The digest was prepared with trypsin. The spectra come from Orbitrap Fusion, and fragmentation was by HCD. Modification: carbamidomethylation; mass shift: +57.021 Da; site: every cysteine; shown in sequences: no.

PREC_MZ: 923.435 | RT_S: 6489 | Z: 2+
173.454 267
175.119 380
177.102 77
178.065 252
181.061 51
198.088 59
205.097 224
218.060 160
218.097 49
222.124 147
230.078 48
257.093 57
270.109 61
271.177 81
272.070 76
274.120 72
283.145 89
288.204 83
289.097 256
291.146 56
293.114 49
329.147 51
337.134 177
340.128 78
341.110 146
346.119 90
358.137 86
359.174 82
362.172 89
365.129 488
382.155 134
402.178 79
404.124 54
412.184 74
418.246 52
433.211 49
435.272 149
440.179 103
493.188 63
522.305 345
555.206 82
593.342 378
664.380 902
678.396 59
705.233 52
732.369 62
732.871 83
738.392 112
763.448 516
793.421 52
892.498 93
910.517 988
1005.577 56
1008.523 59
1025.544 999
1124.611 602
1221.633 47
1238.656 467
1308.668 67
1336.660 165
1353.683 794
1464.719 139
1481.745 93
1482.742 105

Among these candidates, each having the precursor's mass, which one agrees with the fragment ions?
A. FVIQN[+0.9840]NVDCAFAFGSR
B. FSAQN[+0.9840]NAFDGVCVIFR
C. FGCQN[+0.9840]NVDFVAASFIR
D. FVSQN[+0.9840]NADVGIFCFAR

C. Matches among the b and y ions: 1 for A, 2 for B, 16 for C and 1 for D.

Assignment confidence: very strong, 98%
Fragment matches:
175.119  y1+
177.102  a2+
205.097  b2+
218.060  internal GC
230.078  internal N[+0.9840]N
271.177  y2-NH3+
288.204  y2+
289.097  internal CQ
329.147  internal N[+0.9840]NV
337.134  a3+
346.119  internal GCQ
358.137  internal QN[+0.9840]N
362.172  internal VDF
365.129  b3+
404.124  internal CQN[+0.9840]
418.246  y3-NH3+
433.211  internal DFVA
435.272  y3+
493.188  b4+
522.305  y4+
593.342  y5+
664.380  y6+
705.233  b6-NH3+
732.369  y13-H2O++
732.871  y13-H2O++ iso1
763.448  y7+
892.498  y8-H2O+
910.517  y8+
1008.523  y9-NH3+
1025.544  y9+
1124.611  y10+
1221.633  y11-NH3+
1238.656  y11+
1336.660  y12-NH3+
1353.683  y12+
1464.719  y13-NH3+
1481.745  y13+
1482.742  y13+ iso1